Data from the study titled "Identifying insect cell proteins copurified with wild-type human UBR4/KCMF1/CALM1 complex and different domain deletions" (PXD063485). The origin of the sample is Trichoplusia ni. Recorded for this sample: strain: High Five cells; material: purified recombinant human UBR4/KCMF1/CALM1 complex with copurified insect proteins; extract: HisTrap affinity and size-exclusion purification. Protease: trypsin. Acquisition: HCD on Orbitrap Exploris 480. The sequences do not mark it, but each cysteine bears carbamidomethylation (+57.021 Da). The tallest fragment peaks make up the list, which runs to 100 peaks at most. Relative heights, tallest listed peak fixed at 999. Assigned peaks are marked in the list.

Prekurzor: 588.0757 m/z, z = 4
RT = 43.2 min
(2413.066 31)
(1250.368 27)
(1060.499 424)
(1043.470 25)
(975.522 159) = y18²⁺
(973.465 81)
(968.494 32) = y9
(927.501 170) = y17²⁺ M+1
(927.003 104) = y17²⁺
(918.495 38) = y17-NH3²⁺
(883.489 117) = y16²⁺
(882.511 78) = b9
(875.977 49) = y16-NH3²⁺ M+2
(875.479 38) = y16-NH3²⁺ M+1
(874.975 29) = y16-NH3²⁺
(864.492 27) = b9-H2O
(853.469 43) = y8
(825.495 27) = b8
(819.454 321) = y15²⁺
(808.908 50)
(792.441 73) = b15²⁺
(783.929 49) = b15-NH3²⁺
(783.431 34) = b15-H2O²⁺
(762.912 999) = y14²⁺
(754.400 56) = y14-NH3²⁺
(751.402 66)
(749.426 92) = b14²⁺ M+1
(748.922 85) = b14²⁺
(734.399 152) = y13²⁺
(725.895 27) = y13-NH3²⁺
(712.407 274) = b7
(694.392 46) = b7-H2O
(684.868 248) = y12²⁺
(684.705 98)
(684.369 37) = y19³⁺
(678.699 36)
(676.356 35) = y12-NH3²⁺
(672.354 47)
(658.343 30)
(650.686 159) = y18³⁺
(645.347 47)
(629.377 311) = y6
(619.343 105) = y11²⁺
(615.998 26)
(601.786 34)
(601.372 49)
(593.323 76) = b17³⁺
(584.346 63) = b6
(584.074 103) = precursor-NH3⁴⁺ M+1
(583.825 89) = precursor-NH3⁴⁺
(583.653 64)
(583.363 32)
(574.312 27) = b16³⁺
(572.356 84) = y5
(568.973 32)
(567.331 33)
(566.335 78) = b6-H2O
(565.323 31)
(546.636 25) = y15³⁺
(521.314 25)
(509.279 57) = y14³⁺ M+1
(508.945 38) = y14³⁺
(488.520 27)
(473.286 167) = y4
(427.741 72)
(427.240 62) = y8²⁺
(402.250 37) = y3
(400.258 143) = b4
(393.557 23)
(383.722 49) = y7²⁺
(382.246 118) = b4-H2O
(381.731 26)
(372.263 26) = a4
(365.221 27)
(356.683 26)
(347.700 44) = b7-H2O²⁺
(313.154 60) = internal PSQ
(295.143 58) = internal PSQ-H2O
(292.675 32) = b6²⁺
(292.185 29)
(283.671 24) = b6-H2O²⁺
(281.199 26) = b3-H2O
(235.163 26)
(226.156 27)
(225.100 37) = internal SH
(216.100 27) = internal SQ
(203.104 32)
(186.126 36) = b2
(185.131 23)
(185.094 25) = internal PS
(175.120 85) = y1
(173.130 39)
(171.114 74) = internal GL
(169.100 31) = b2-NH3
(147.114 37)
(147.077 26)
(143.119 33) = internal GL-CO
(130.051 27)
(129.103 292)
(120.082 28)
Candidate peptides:
1. KGLTPSQIGVMLRDSHGVAQVR (0.99)
Modifications: none
Theoretical neutral mass: 2348.2747 Da
Cleavages seen: 18 of 21
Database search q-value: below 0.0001
Protein: Small ribosomal subunit protein uS15 (LOC113500060, A0A7E5W784)
Protein positions: 43-64
Observed mass: 2348.274 Da
Order not fixed by the main ion series: K1-G2, L12-R13, Q20-V21